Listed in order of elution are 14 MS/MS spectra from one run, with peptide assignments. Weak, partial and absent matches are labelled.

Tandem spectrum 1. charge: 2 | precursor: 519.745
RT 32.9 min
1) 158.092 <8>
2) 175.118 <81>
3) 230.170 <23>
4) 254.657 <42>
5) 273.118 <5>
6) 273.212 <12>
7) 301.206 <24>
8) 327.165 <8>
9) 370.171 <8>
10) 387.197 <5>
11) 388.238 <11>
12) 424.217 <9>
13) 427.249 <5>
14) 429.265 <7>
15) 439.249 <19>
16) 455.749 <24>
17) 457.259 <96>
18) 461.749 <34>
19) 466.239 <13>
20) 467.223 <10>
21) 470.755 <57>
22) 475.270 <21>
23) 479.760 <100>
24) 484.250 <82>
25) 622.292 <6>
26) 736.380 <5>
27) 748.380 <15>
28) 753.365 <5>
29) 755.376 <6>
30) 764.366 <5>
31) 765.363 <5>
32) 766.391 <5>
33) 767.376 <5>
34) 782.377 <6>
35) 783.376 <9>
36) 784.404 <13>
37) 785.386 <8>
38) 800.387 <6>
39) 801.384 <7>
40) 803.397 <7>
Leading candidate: [+229.1629]-ASS[+79.9663]PPDR
Assignment confidence: secure, 99%
Also possible: none close
Fragment assignments:
158.092 y1-NH3
175.118 y1
230.170 whole tag
273.118 y2-NH3
273.212 a1
301.206 b1
370.171 y3-NH3
387.197 y3
388.238 b2
457.259 b3-H3PO4
466.239 y4-H2O
467.223 y4-NH3
470.755 precursor-H3PO4^2
484.250 y4
766.391 b6-H3PO4

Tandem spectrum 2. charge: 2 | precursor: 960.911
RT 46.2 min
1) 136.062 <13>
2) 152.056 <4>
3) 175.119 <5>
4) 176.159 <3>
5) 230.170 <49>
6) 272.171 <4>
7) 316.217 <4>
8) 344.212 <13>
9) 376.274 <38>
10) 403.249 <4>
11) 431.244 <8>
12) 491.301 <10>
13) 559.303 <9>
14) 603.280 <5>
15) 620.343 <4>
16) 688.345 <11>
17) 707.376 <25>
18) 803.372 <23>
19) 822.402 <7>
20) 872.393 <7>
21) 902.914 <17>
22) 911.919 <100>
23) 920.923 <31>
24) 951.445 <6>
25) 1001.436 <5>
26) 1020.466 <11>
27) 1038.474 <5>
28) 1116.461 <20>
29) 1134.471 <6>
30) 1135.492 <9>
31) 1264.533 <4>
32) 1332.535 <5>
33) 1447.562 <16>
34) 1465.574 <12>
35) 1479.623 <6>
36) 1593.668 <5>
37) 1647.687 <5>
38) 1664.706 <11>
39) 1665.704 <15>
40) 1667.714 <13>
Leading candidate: [+229.1629]-NSQEDS[+79.9663]EDSEDK[+229.1629]
Assignment confidence: secure, 99%
Also possible: none close
Fragment assignments:
230.170 whole tag
316.217 a1
344.212 b1
376.274 y1
403.249 a2
431.244 b2
491.301 y2
559.303 b3
620.343 y3
688.345 b4
707.376 y4
803.372 b5
822.402 y5
872.393 b6-H3PO4
911.919 precursor-H3PO4^2
951.445 y6
1001.436 b7-H3PO4
1020.466 y7-H3PO4
1116.461 b8-H3PO4
1135.492 y8-H3PO4
1264.533 y9-H3PO4
1332.535 b10-H3PO4
1447.562 b11-H3PO4
1479.623 y11-H3PO4

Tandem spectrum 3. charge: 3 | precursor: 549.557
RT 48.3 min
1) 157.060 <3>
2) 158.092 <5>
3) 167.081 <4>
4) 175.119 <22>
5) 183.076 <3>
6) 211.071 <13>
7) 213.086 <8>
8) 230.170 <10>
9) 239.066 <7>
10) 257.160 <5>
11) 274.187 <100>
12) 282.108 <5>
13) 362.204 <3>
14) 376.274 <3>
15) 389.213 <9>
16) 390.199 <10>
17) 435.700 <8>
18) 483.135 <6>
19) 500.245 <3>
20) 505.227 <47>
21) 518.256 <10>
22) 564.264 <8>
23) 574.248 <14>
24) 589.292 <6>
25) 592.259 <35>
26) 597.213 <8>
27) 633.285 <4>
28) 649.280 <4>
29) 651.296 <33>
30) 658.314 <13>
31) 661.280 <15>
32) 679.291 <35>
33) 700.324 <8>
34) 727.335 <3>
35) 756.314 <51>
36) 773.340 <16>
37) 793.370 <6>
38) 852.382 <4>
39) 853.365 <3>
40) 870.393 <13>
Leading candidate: [+229.1629]-C[+57.0215]DSSPDS[+79.9663]AEDVR
Assignment confidence: secure, 99%
Also possible: none close
Fragment assignments:
158.092 y1-NH3
175.119 y1
213.086 internal PD
230.170 whole tag
257.160 y2-NH3
274.187 y2
362.204 a1
389.213 y3
390.199 b1
435.700 y8-H3PO4^2
500.245 y4-H2O
505.227 b2
518.256 y4
564.264 a3
574.248 b3-H2O
589.292 y5
592.259 b3
651.296 a4
658.314 y6-H3PO4
661.280 b4-H2O
679.291 b4
773.340 y7-H3PO4
870.393 y8-H3PO4

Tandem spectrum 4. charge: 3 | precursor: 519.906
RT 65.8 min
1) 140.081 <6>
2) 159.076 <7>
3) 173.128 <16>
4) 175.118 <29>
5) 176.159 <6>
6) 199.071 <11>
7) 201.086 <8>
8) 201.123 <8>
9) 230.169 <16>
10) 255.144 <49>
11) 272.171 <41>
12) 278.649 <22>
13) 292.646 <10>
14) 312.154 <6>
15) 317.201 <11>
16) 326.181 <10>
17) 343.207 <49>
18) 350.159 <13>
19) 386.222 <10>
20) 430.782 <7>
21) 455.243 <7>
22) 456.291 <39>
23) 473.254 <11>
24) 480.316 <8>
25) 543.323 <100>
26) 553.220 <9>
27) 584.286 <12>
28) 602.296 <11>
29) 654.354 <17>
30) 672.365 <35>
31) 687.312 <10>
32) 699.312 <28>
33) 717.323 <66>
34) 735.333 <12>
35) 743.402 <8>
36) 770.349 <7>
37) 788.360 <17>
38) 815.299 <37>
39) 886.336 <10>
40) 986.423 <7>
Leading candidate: [+229.1629]-SS[+79.9663]SEDAESLAPR
Assignment confidence: favoured, 70%
Also possible: [+229.1629]-SSS[+79.9663]EDAESLAPR [outside chance, 25%]
Positional isomers that this scan does not fully resolve.
Fragment assignments (top candidate):
173.128 internal SL-CO
175.118 y1
201.086 internal AE
201.123 internal SL
230.169 whole tag
255.144 y2-NH3
272.171 y2
317.201 b1
326.181 y3-NH3
343.207 y3
386.222 b2-H3PO4
456.291 y4
473.254 b3-H3PO4
543.323 y5
553.220 b3-H2O
602.296 b4-H3PO4
654.354 y6-H2O
672.365 y6
717.323 b5-H3PO4
743.402 y7
788.360 b6-H3PO4
815.299 b5
886.336 b6

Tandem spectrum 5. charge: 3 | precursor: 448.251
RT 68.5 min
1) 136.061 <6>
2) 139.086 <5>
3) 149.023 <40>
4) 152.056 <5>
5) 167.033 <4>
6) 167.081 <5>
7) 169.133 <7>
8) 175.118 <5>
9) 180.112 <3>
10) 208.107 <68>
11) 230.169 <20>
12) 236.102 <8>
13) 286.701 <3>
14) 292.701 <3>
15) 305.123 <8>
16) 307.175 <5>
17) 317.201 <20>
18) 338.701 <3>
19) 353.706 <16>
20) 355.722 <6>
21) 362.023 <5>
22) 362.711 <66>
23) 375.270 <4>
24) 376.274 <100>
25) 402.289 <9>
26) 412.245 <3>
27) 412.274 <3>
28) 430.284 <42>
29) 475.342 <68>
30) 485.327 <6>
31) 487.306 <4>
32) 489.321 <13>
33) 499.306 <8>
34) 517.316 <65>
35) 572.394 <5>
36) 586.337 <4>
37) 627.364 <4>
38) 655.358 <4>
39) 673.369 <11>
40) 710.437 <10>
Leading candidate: [+229.1629]-SLSSS[+79.9663]PVK[+229.1629]
Assignment confidence: favoured, 75%
Also possible: [+229.1629]-SLSS[+79.9663]SPVK[+229.1629] [outside chance, 25%]
Positional isomers that this scan does not fully resolve.
Fragment assignments (top candidate):
230.169 whole tag
286.701 y3^2
317.201 b1
376.274 y1
402.289 a2
412.274 b2-H2O
430.284 b2
475.342 y2
489.321 a3
499.306 b3-H2O
517.316 b3
572.394 y3
586.337 b4-H2O
673.369 b5-H3PO4

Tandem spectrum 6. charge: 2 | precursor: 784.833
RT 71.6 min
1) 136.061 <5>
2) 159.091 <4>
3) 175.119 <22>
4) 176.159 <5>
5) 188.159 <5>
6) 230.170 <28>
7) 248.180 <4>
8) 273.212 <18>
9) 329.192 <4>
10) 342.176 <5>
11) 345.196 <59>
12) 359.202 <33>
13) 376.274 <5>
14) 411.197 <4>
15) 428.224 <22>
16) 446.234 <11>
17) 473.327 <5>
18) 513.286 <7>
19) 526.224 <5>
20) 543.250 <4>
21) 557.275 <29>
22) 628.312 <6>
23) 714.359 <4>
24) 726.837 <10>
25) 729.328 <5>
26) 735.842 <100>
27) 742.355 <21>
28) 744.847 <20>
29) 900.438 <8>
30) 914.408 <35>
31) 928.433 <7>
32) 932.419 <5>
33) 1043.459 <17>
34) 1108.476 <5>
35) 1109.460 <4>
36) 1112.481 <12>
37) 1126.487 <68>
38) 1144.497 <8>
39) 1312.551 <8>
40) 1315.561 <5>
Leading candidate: [+229.1629]-DPDANWDS[+79.9663]PSR
Assignment confidence: secure, 99%
Also possible: none close
Fragment assignments:
159.091 imm(W)
175.119 y1
230.170 whole tag
342.176 y3-NH3
345.196 b1
359.202 y3
428.224 y4-H3PO4
543.250 y5-H3PO4
557.275 b3
628.312 b4
714.359 a5
729.328 y6-H3PO4
735.842 precursor-H3PO4^2
742.355 b5
900.438 a6
914.408 y8-H3PO4
928.433 b6
1043.459 b7
1112.481 b8-H3PO4
1126.487 y10-H3PO4

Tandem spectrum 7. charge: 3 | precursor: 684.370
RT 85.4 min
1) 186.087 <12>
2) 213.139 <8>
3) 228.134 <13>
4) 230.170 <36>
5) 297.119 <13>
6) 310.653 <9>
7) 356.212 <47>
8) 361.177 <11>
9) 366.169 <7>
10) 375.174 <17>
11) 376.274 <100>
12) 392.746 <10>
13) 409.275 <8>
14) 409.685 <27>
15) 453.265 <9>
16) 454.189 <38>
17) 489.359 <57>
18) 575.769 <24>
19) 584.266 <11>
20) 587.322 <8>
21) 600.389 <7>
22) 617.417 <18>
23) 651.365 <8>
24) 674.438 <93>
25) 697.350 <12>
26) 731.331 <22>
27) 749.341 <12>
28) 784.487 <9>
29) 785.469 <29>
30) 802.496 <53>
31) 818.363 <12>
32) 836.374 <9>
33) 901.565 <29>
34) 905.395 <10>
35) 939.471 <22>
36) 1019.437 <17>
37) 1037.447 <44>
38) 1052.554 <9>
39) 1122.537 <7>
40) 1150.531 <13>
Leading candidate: [+229.1629]-GS[+79.9663]PPTSSNIVQGQIK[+229.1629]
Assignment confidence: secure, 99%
Also possible: none close
Fragment assignments:
186.087 internal QG
228.134 internal NI
230.170 whole tag
356.212 b2-H3PO4
376.274 y1
453.265 b3-H3PO4
454.189 b2
489.359 y2
584.266 internal PPTSSN
600.389 y3-NH3
617.417 y3
651.365 b5-H3PO4
674.438 y4
731.331 b5-H2O
749.341 b5
785.469 y5-NH3
802.496 y5
818.363 b6-H2O
836.374 b6
901.565 y6
905.395 b7-H2O
939.471 b8-H3PO4
1019.437 b8-H2O
1037.447 b8
1052.554 b9-H3PO4
1122.537 a9
1150.531 b9

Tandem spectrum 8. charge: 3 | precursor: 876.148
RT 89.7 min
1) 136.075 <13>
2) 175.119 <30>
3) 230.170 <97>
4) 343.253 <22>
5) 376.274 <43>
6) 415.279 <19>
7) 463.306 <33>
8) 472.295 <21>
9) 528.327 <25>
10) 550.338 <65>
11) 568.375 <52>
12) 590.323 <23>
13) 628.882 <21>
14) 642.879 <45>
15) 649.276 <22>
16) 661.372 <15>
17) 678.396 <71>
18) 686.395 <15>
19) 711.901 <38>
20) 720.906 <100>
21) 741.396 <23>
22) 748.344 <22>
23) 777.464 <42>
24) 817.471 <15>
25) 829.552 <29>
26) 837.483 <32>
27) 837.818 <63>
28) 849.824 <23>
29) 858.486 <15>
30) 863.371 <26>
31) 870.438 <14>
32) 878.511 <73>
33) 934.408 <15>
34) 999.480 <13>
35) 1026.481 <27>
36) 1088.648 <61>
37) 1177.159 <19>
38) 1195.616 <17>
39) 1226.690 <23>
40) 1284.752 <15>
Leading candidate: [+229.1629]-LEK[+229.1629]PETQSS[+79.9663]PITVQSSK[+229.1629]
Assignment confidence: secure, 98%
Also possible: none close
Fragment assignments:
230.170 whole tag
343.253 b1
376.274 y1
415.279 b3^2
463.306 y2
472.295 b2
528.327 b5^2
550.338 y3
642.879 b7^2
661.372 y4-NH3
678.396 y4
686.395 b8^2
720.906 b9-H3PO4^2
777.464 y5
829.552 b3
878.511 y6
1088.648 y8
1284.752 b7

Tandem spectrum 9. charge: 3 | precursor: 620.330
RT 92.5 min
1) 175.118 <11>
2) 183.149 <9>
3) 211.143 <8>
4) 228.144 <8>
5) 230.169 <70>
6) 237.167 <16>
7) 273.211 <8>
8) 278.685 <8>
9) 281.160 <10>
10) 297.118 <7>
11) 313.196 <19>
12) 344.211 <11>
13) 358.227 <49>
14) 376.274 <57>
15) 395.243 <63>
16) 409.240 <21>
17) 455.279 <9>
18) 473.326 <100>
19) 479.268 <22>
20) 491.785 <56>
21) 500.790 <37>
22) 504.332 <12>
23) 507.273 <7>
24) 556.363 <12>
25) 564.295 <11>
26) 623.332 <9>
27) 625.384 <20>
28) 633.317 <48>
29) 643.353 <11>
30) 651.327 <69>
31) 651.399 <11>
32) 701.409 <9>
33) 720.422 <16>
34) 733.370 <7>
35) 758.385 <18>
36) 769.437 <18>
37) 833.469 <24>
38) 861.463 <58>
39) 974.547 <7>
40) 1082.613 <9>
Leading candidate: [+229.1629]-NYGSPLISGST[+79.9663]PK[+229.1629]
Assignment confidence: probable, 85%
Also possible: [+229.1629]-NYGSPLISGS[+79.9663]TPK[+229.1629] [outside chance, 5%]; [+229.1629]-NYGSPLIS[+79.9663]GSTPK[+229.1629] [outside chance, 5%]
Positional isomers that this scan does not fully resolve.
Fragment assignments (top candidate):
183.149 internal PL-CO
211.143 internal PL
230.169 whole tag
237.167 y2^2
278.685 y3-H3PO4^2
344.211 b1
376.274 y1
473.326 y2
507.273 b2
556.363 y3-H3PO4
564.295 b3
623.332 a4
633.317 b4-H2O
651.327 b4
758.385 y12^2
833.469 a6
861.463 b6
974.547 b7

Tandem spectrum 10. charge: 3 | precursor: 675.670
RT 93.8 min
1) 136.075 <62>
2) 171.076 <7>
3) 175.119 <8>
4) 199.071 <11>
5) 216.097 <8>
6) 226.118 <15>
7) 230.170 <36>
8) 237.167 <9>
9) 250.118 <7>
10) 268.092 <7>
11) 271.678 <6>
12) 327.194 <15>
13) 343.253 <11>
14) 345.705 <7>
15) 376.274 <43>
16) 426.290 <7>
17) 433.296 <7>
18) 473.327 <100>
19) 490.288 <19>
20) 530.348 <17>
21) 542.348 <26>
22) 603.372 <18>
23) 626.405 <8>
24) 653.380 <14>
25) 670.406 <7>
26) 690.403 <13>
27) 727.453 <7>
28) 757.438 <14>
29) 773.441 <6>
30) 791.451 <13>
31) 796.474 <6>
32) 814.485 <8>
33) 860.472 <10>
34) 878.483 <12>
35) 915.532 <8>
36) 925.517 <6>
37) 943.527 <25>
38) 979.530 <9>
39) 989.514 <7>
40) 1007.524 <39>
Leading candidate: [+229.1629]-LM[+15.9949]LSTSEYSQS[+79.9663]PK[+229.1629]
Assignment confidence: secure, 99%
Also possible: none close
Fragment assignments:
136.075 imm(Y)
216.097 internal SQ
230.170 whole tag
237.167 y2^2
271.678 y3-H3PO4^2
343.253 b1
376.274 y1
426.290 b2-CH4SO
473.327 y2
490.288 b2
542.348 y3-H3PO4
603.372 b3
626.405 b4-CH4SO
670.406 y4-H3PO4
690.403 b4
727.453 b5-CH4SO
757.438 y5-H3PO4
773.441 b5-H2O
791.451 b5
814.485 b6-CH4SO
860.472 b6-H2O
878.483 b6
943.527 b7-CH4SO
979.530 a7
989.514 b7-H2O
1007.524 b7

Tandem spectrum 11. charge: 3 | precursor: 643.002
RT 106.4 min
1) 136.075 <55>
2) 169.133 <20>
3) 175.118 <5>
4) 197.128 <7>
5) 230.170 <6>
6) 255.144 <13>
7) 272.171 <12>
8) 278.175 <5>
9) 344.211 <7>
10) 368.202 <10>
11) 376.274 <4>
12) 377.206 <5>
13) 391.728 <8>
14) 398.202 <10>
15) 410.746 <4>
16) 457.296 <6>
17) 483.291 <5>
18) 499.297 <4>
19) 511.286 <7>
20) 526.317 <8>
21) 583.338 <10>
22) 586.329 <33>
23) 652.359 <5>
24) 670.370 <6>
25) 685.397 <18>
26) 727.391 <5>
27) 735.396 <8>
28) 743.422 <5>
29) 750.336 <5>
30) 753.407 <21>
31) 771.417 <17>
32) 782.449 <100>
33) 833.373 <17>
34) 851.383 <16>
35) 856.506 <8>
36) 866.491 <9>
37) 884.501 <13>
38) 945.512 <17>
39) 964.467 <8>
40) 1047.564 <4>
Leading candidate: [+229.1629]-NLS[+79.9663]GSTLYPVSNIPR
Assignment confidence: probable, 95%
Also possible: none close
Fragment assignments:
136.075 imm(Y)
169.133 internal PV-CO
175.118 y1
197.128 internal PV
230.170 whole tag
255.144 y2-NH3
272.171 y2
344.211 b1
391.728 y7^2
398.202 internal PVSN
457.296 b2
499.297 y4
511.286 internal PVSNI
526.317 b3-H3PO4
583.338 b4-H3PO4
586.329 y5
670.370 b5-H3PO4
685.397 y6
750.336 b5-H2O
771.417 b6-H3PO4
782.449 y7
851.383 b6-H2O
884.501 b7-H3PO4
945.512 y8
964.467 b7-H2O
1047.564 b8-H3PO4

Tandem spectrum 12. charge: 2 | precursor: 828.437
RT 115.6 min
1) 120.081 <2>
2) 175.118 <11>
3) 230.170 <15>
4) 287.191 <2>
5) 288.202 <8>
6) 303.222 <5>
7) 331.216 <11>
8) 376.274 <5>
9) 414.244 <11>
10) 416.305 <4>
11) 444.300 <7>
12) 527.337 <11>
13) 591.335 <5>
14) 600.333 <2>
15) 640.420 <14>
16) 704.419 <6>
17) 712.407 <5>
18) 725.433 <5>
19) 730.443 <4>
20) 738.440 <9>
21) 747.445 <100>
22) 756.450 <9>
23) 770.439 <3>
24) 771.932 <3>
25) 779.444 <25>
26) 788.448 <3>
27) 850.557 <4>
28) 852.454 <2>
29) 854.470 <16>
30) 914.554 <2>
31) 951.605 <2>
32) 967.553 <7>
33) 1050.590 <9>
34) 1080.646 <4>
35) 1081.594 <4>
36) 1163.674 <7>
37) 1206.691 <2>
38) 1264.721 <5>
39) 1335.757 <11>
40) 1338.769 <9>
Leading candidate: [+229.1629]-TLM[+15.9949]LPLTEGS[+79.9663]LR
Assignment confidence: probable, 95%
Also possible: none close
Fragment assignments:
175.118 y1
230.170 whole tag
288.202 y2
303.222 a1
331.216 b1
414.244 y4-H3PO4
416.305 a2
444.300 b2
527.337 b3-CH4SO
591.335 b3
640.420 b4-CH4SO
704.419 b4
779.444 precursor-H3PO4^2
850.557 b6-CH4SO
854.470 y8-H3PO4
914.554 b6
951.605 b7-CH4SO
967.553 y9-H3PO4
1080.646 b8-CH4SO

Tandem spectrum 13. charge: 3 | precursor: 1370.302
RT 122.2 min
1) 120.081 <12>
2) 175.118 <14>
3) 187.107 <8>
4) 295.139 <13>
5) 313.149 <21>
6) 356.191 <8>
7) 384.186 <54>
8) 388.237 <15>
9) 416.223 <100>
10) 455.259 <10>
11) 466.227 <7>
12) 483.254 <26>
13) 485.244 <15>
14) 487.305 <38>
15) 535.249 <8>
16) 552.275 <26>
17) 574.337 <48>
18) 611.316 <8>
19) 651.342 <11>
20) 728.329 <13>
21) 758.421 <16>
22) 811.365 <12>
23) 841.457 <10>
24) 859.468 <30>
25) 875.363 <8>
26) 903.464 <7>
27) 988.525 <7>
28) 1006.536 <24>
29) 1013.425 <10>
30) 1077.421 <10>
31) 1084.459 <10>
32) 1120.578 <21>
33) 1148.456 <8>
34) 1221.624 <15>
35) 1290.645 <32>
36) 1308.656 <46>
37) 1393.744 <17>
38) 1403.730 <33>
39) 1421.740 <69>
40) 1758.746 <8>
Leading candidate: [+229.1629]-SAVSPSTFNTSIPTNAVSVVSSVDSAQASDM[+15.9949]GGES[+79.9663]PGSR
Assignment confidence: probable, 90%
Also possible: none close
Fragment assignments:
120.081 imm(F)
175.118 y1
187.107 internal VS
295.139 internal PTN-H2O
313.149 internal PTN
384.186 internal PTNA
388.237 b2
416.223 y4
483.254 internal PTNAV
485.244 y5-H3PO4
487.305 b3
574.337 b4
728.329 y8-H3PO4
758.421 b6
841.457 b7-H2O
859.468 b7
875.363 y9-H3PO4
988.525 b8-H2O
1006.536 b8
1077.421 y11-H3PO4
1120.578 b9
1148.456 y12-H3PO4
1221.624 b10
1290.645 b11-H2O
1308.656 b11
1393.744 a12
1403.730 b12-H2O
1421.740 b12

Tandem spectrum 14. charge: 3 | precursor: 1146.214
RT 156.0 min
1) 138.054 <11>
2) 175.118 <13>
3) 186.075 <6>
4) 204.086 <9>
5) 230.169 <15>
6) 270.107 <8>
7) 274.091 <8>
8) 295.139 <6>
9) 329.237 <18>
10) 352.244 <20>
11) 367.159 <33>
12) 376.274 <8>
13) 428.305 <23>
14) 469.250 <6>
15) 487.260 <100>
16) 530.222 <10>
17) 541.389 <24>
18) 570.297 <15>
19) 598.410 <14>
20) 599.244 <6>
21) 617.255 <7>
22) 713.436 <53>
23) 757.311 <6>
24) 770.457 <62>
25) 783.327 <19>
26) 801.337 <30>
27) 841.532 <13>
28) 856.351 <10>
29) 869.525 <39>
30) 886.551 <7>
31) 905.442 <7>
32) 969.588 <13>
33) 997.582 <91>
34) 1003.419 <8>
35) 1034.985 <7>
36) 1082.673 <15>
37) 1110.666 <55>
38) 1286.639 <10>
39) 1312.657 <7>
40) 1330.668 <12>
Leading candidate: [+229.1629]-VVLGDGVQLPPGDYSTT[+79.9663]PGGTLFSTT[+79.9663]PGGTR
Assignment confidence: uncertain, 45%
Also possible: [+229.1629]-VVLGDGVQLPPGDYS[+79.9663]TTPGGTLFSTT[+79.9663]PGGTR [outside chance, 20%]; [+229.1629]-VVLGDGVQLPPGDY[+79.9663]STTPGGTLFSTT[+79.9663]PGGTR [outside chance, 15%]; [+229.1629]-VVLGDGVQLPPGDYST[+79.9663]TPGGTLFSTT[+79.9663]PGGTR [outside chance, 15%]
Positional isomers that this scan does not fully resolve.
Fragment assignments (top candidate):
175.118 y1
230.169 whole tag
270.107 internal PGD
329.237 b1
367.159 internal PPGD
428.305 b2
469.250 y5-H2O
487.260 y5
530.222 internal PPGDY
541.389 b3
570.297 y6-H3PO4
598.410 b4
617.255 internal PPGDYS
713.436 b5
770.457 b6
841.532 a7
856.351 y8
869.525 b7
905.442 y9-H3PO4
969.588 a8
997.582 b8
1003.419 y9
1082.673 a9
1110.666 b9
1330.668 y14-H3PO4

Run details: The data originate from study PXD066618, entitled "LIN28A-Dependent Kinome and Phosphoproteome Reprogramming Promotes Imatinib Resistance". The sample comes from Homo sapiens. Experimental condition: material: cells; medium: IMDM with GlutaMAX and 10% fetal bovine serum; extract: pSer/pThr phosphopeptides (Ti4+-IMAC). The digesting enzyme was trypsin. Acquisition: HCD on Q Exactive Plus.